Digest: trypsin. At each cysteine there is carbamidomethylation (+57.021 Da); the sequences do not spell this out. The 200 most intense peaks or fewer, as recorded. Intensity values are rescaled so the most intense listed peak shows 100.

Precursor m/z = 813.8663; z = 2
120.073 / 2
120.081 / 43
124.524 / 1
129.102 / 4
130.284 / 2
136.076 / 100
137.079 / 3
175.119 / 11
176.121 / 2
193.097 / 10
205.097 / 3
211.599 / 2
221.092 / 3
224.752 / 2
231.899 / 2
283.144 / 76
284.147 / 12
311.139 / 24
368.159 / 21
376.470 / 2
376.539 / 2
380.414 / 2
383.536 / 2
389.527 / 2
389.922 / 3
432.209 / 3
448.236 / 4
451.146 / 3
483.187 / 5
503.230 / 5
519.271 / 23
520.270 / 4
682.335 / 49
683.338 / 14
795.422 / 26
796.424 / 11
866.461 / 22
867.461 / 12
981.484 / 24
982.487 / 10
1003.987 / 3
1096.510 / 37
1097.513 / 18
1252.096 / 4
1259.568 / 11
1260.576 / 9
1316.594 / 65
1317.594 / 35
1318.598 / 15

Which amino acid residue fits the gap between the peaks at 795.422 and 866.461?
The interval measures 71.039 and matches alanine (A), residue mass 71.037.

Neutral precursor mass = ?
A neutral mass of 1625.718 Da follows from (m/z − 1.00728) × 2.

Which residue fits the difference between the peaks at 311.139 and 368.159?
The spacing comes out at 57.020. That corresponds to glycine (G), residue mass 57.021.

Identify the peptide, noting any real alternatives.
YFGYDDALYACLR
Reliability: very high
Runners-up: nothing close

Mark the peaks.
| m/z | ion |
|---|---|
| 175.119 | y1 +R |
| 448.236 | y3 +CL |
| 519.271 | y4 +A |
| 682.335 | y5 +Y |
| 795.422 | y6 +L |
| 866.461 | y7 +A |
| 981.484 | y8 +D |
| 1096.510 | y9 +D |
| 1259.568 | y10 +Y |
| 1316.594 | y11 +G |
| 311.139 | b2 +YF |
| 368.159 | b3 +G |
| 283.144 | a2 |
| 193.097 | internal GY-CO |
| 205.097 | internal FG |
| 221.092 | internal GY |
| 451.146 | internal GYDD |
| 483.187 | internal FGYD |
| 120.081 | imm. F |
| 136.076 | imm. Y |
| 137.079 | imm. Y 13C |
| 176.121 | y1 13C |
| 284.147 | a2 13C |
| 520.270 | y4 13C |
| 683.338 | y5 13C |
| 796.424 | y6 13C |
| 867.461 | y7 13C |
| 982.487 | y8 13C |
| 1097.513 | y9 13C |
| 1260.576 | y10 13C |
| 1317.594 | y11 13C |
| 1318.598 | y11 13C2 |